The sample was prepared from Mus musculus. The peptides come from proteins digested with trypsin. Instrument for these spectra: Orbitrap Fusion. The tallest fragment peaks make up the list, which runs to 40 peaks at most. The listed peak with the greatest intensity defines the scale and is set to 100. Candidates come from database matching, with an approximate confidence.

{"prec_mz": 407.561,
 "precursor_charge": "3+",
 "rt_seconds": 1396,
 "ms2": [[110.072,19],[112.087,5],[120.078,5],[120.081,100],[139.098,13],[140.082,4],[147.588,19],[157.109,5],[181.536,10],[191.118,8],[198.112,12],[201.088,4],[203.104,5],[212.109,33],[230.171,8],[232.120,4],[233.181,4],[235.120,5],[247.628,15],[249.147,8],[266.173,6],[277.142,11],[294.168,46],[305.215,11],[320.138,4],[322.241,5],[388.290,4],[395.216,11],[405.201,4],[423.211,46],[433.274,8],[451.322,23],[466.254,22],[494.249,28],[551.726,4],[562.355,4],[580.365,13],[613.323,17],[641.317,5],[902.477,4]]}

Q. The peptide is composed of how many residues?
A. The peptide has 7 residues.

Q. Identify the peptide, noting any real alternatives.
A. RHEAFEK(tmtpro) (98%)

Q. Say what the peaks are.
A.
mz,ion
110.07,immonium H
112.09,immonium R-NH3
120.08,immonium F
147.59,b2^2
201.09,internal-EA
203.10,b3-H2O^2
212.11,b3^2
247.63,b4^2
266.17,a2
277.14,b2-NH3
294.17,b2
305.22,intact tag
395.22,a3
405.20,b3-H2O
423.21,b3
451.32,y1
466.25,a4
494.25,b4
562.36,y2-H2O
580.37,y2
613.32,a5
641.32,b5

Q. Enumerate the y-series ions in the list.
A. y1 and y2.

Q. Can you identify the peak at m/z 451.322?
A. What appears at m/z 451.322 is y1, namely the last residue (K), charge 1+.

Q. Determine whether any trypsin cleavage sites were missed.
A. The peptide has 1, after R1.

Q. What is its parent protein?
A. Spectrin beta chain, erythrocytic (Sptb, P15508), residues 2041 to 2047; it is shared, with other genes numbering 1.